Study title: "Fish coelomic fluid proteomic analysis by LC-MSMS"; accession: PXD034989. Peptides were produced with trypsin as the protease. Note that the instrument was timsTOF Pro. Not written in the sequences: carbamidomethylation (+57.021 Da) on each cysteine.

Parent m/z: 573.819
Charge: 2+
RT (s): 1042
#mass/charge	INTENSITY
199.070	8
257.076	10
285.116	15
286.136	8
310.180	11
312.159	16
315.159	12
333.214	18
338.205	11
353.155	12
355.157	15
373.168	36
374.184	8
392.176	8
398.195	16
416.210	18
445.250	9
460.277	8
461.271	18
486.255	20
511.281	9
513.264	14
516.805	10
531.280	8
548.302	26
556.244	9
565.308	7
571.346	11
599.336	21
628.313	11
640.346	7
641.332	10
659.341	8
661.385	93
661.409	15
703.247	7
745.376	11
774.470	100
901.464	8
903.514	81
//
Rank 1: DKEILSQSVK - 0.99
Modified residues: none
Chemical formula: C49H87N13O18
Monoisotopic mass: 1145.6292 Da
Intensity explained: 65%
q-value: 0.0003
Assigned peaks: y3 +SVK (333.214), y4 +Q (461.271), y5 +S (548.302), y6 +L (661.385), y7 +I (774.470), y8 +E (903.514), b3 +DKE (373.168), b4 +I (486.255), b5 +L (599.336), b8 +SQS (901.464), y5-NH3 (531.280), b3-H2O (355.157), a5 (571.346), p-NH3 2+ (565.308), LSQS internal (416.210)